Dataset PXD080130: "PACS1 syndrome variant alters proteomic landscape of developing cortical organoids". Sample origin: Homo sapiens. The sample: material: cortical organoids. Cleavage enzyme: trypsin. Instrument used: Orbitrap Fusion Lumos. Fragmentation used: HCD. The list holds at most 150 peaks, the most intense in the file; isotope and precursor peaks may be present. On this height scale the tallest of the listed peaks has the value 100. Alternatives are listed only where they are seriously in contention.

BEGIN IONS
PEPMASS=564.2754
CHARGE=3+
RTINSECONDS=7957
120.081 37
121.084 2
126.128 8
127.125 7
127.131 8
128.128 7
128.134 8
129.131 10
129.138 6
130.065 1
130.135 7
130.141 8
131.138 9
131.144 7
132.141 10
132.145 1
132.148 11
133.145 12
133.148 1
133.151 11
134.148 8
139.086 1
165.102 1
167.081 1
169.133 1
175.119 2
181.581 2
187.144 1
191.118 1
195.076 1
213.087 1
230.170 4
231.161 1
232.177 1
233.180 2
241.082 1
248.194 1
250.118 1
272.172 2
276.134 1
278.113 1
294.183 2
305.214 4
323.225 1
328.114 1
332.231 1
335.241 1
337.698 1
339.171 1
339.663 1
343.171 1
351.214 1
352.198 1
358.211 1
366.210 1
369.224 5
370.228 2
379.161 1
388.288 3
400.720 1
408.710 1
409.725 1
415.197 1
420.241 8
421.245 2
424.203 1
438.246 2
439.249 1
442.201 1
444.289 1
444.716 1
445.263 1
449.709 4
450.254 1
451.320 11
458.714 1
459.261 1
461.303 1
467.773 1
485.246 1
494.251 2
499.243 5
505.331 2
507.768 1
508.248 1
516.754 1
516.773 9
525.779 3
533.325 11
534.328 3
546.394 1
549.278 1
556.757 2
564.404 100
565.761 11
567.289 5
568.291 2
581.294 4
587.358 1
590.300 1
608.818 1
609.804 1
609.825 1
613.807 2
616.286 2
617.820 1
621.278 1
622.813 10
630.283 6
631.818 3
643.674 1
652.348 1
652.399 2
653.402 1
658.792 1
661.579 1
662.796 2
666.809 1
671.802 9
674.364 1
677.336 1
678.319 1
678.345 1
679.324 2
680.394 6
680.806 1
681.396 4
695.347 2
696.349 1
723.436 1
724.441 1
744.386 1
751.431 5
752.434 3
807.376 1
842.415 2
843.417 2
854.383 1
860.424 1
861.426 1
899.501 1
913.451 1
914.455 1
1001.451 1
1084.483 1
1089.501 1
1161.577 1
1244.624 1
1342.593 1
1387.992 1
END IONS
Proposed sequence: [TMTpro]-DLFAFQES[Phospho]PPR
Estimated probability: 99%
PTMs: a TMTpro tag on the N-terminus and phosphorylation on S8
Elemental formula: C68[13C]7H113N16[15N]2O24P
Error: -2.6 ppm
Share of listed intensity explained: 50%
Backbone bonds with an ion: 7 of 10
From protein: Serine/threonine-protein kinase Nek4 (NEK4, P51957)
Protein positions: 556-566
Organism: Homo sapiens
Observed mass: 1689.804 Da
Fragment assignments: 120.08 is imm(F) | 121.08 is imm(F) M+1 | 126.13 is reporter ion | 127.13 is reporter ion | 127.13 is reporter ion | 128.13 is reporter ion | 128.13 is reporter ion | 129.13 is reporter ion | 129.14 is reporter ion | 130.14 is reporter ion | 130.14 is reporter ion | 131.14 is reporter ion | 131.14 is reporter ion | 132.14 is reporter ion | 132.15 is reporter ion | 132.15 is reporter ion | 133.15 is reporter ion | 133.15 is reporter ion | 133.15 is reporter ion | 134.15 is reporter ion | 175.12 is y1 | 272.17 is y2 | 305.21 is tag ion | 351.21 is y3-H2O | 352.20 is y3-NH3 | 369.22 is y3 | 370.23 is y3 M+1 | 420.24 is b1 | 421.25 is b1 M+1 | 438.25 is y4-H3PO4 | 439.25 is y4-H3PO4 M+1 | 505.33 is a2 | 533.33 is b2 | 534.33 is b2 M+1 | 567.29 is y5-H3PO4 | 568.29 is y5-H3PO4 M+1 | 652.40 is a3 | 653.40 is a3 M+1 | 680.39 is b3 | 681.40 is b3 M+1 | 695.35 is y6-H3PO4 | 696.35 is y6-H3PO4 M+1 | 723.44 is a4 | 751.43 is b4 | 752.43 is b4 M+1 | 842.42 is y7-H3PO4 | 843.42 is y7-H3PO4 M+1 | 913.45 is y8-H3PO4